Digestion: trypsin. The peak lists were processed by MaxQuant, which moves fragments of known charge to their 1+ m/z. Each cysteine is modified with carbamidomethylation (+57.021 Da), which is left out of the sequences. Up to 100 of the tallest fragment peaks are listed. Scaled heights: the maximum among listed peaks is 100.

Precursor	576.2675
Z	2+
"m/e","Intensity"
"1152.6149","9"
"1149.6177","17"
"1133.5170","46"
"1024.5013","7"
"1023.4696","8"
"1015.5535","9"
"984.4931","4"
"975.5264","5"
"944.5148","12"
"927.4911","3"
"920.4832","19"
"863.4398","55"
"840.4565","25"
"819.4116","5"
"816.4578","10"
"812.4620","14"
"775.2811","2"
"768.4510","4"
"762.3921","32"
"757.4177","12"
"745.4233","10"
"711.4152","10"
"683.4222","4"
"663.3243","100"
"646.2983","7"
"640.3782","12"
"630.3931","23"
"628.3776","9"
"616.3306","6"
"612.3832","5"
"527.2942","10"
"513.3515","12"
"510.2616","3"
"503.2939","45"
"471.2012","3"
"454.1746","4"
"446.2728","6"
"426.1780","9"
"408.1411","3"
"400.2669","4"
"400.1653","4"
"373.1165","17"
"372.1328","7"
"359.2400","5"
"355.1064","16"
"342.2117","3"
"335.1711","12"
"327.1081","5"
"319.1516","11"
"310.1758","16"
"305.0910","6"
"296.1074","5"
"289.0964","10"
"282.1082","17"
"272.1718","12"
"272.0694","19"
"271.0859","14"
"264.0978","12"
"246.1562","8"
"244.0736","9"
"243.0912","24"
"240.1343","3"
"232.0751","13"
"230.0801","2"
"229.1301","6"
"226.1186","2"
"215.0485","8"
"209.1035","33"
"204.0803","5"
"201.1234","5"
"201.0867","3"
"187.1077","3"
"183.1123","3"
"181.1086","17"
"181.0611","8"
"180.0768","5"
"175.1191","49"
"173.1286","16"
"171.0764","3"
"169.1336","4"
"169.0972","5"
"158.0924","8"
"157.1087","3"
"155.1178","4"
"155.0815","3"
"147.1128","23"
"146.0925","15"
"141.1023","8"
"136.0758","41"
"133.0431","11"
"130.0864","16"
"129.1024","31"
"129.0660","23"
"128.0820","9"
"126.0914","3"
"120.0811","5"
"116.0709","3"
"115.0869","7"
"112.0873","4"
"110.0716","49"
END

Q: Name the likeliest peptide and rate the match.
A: QCTVCGSLAR
Confidence: 0.99

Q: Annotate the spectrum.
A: 175.1191 y1 +R, 246.1562 y2 +A, 359.2400 y3 +L, 446.2728 y4 +S, 503.2939 y5 +G, 663.3243 y6 +C, 762.3921 y7 +V, 863.4398 y8 +T, 1023.4696 y9 +C, 289.0964 b2 +QC, 157.1087 y1-H2O, 158.0924 y1-NH3, 229.1301 y2-NH3, 342.2117 y3-NH3, 646.2983 y6-NH3, 271.0859 b2-H2O, 272.0694 b2-NH3, 372.1328 b3-H2O, 373.1165 b3-NH3, 471.2012 b4-H2O, 775.2811 b7-H2O, 305.0910 CGS internal, 112.0873 imm. R-NH3, 133.0431 imm. C(cam)

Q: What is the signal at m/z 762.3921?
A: That's y7 at m/z 762.3921, in other words the last 7 residues (VCGSLAR), charge 1+.

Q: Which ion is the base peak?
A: The peak at m/z 663.3243 belongs to y6, i.e. the last 6 residues (CGSLAR), charge 1+.

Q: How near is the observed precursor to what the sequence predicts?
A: Compared with the calculated m/z (576.2684), the error amounts to -1.6 ppm.

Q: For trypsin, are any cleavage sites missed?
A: None present.